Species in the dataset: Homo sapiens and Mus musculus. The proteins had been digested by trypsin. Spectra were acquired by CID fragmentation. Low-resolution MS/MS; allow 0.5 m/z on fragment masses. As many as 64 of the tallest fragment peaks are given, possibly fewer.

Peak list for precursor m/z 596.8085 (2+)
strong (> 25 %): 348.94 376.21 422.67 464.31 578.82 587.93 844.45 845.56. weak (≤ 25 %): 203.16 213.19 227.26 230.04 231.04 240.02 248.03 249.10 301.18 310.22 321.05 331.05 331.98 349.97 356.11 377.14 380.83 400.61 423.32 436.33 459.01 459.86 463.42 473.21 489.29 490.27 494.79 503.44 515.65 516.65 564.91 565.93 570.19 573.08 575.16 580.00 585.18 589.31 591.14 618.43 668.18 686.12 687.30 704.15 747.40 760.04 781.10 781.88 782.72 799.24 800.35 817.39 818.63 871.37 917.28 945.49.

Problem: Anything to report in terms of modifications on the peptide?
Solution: Yes, the peptide bears carbamidomethylation on C1 and a TMT 6/10/11-plex tag on K8.

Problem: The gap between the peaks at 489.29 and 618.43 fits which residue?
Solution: Delta = 129.14; match: glutamate (E) (residue mass 129.04).

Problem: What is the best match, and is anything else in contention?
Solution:
1. C[Carbamidomethyl]STPEEIK[TMT6plex] - 99%

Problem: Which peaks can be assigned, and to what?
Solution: y1 at 376.21, y2 at 489.29, y3 at 618.43, y4 at 747.40, y5 at 844.45, y5^2 at 422.67, y6 at 945.49, y6^2 at 473.21, b2 at 248.03, b3 at 348.94, b5 at 575.16, b6 at 704.15, b7 at 817.39, y6-H2O^2 at 464.31, b2-H2O at 230.04, b3-H2O at 331.05, b6-H2O at 686.12, b7-H2O at 799.24, a3 at 321.05, parent-H2O^2 at 587.93, y1 isotope at 377.14, y2 isotope at 490.27, b7-H2O isotope at 800.35, y5 isotope at 845.56

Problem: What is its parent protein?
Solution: Destrin (DSTN, P60981, Homo sapiens), residues 23 to 30 (other genes whose proteins hold it: 1).

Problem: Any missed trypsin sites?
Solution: None.